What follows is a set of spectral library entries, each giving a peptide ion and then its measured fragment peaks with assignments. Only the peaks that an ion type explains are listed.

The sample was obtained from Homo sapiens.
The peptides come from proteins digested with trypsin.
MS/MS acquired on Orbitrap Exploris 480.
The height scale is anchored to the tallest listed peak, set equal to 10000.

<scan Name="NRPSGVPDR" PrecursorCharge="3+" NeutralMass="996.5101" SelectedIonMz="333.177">
<m_z>512.258 387.199 175.119 194.103 484.263 290.147 611.325 271.152</m_z>
<relInt>10000 9953 4679 3718 2550 1900 1054 845</relInt>
<ann>"b5" "y3" "y1" "y3^2+" "a5" "y2" "b6" "b2"</ann>
</scan>
Match confidence: firm, 99%

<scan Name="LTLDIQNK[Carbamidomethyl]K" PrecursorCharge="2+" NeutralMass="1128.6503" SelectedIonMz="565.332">
<m_z>802.442 187.144 915.526 687.415 215.139 1016.573 458.267 446.272 574.331 508.788 557.304 197.128 332.229 330.167 443.251 785.417 401.725 147.111 229.119 898.502 201.123 344.211 310.212 670.388</m_z>
<relInt>10000 8247 7979 5146 4819 3374 2983 2788 2681 2367 2346 2307 1669 1600 1422 1311 1187 1030 1010 950 936 923 905 499</relInt>
<ann>"y6" "a2" "y7" "y5" "b2" "y8" "y7^2+" "y3" "y4" "y8^2+" "y4-17" "b2-18" "y2" "internal-TLD" "b4" "y6-17" "y6^2+" "y1" "internal-LD" "y7-17" "internal-LD-28" "y5^2+" "b3-18" "y5-17"</ann>
</scan>
Match confidence: good, 90%